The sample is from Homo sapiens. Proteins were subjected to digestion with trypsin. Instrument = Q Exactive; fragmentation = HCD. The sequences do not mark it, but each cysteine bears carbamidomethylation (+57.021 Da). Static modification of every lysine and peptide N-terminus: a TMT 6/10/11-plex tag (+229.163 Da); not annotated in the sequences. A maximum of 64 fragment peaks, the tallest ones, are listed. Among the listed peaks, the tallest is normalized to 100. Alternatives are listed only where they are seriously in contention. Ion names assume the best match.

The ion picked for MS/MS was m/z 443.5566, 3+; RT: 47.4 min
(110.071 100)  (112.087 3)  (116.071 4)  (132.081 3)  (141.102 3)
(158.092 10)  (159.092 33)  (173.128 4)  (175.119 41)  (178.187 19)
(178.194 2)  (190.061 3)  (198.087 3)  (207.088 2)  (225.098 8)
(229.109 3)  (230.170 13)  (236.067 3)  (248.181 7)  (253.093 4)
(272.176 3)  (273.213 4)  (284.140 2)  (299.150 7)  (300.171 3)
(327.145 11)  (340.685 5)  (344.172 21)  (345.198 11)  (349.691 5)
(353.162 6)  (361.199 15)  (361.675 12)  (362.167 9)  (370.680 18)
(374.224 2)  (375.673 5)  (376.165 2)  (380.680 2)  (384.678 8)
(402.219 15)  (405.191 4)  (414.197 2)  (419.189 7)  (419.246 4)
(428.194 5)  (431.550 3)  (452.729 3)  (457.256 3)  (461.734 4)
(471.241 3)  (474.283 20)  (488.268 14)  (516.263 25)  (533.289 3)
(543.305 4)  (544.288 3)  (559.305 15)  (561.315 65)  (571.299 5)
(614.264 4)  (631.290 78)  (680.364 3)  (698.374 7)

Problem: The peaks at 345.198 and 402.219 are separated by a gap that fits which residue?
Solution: The gap amounts to 57.021; the matching residue is glycine (G) at residue mass 57.021.

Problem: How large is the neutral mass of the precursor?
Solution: With 1.00728 as the proton mass, (m/z − 1.00728) × 3 = 1327.648 Da.

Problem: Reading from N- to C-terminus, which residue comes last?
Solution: Arginine, symbol R.

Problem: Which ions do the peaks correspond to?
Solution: 110.071 H immonium, 112.087 R-NH3 immonium, 158.092 y1-NH3, 159.092 W immonium, 175.119 y1, 207.088 int(HS-H2O), 225.098 int(HS), 230.170 cleaved tag, 253.093 int(DH), 272.176 int(LW-CO), 300.171 int(LW), 340.685 y5-H2O++, 344.172 y2-NH3, 345.198 b1, 349.691 y5++, 361.199 y2, 374.224 a2, 375.673 b5-H2O++, 376.165 b5-NH3++, 384.678 b5++, 402.219 b2, 419.189 b6-H2O++, 428.194 b6++, 457.256 y3-NH3, 474.283 y3, 488.268 a3, 516.263 b3, 543.305 y4-H2O, 544.288 y4-NH3, 561.315 y4, 614.264 b4-NH3, 631.290 b4, 680.364 y5-H2O, 698.374 y5

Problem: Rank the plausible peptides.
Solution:
1. DGNDHSLWR (confidence 0.99)

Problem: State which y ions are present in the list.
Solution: y1, y2, y3, y4 and y5.